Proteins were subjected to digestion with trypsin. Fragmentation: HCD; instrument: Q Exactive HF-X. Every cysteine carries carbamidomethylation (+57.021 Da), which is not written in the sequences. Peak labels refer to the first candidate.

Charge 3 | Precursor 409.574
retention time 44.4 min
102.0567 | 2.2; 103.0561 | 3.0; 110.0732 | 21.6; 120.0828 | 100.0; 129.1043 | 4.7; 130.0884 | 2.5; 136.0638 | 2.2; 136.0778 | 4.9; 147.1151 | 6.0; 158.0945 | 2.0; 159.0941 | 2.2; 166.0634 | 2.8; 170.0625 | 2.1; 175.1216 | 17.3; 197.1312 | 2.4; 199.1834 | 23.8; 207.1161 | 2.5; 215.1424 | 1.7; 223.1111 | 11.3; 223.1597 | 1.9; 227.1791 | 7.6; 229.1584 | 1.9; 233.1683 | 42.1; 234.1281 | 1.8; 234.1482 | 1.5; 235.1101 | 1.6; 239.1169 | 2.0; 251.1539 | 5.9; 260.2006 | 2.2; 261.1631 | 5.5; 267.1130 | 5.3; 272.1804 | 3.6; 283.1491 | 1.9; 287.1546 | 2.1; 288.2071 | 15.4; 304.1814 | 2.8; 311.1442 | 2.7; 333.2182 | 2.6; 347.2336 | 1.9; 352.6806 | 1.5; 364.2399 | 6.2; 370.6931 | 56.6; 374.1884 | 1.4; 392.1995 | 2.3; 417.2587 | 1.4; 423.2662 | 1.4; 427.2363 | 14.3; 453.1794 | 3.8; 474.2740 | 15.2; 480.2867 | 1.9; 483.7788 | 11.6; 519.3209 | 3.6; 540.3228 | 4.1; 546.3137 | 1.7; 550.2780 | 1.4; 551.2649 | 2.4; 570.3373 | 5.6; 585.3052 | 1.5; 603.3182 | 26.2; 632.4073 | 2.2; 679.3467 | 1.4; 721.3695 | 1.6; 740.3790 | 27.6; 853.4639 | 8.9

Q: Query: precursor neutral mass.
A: 1225.700 Da, from (m/z − 1.00728) × 3.

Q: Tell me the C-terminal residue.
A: Arginine (R)

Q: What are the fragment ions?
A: 102.0567: immonium E, 110.0732: immonium H, 120.0828: immonium F, 158.0945: y1-17, 175.1216: y1, 199.1834: int(II-28), 223.1597: int(IH-28), 227.1791: int(II), 233.1683: a2, 239.1169: int(HE-28), 251.1539: int(IH), 261.1631: b2, 267.1130: int(HE), 288.2071: y2, 364.2399: int(IIH), 370.6931: y6^2, 427.2363: y7^2, 453.1794: int(HEGE), 474.2740: y4, 483.7788: y8^2, 540.3228: y9^2, 585.3052: y5-18, 603.3182: y5, 740.3790: y6, 853.4639: y7

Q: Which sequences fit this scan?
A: FIIIHEGEIR (99%)

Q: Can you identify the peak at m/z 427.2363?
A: What appears at m/z 427.2363 is y7^2, namely the last 7 residues (IHEGEIR), charge 2+.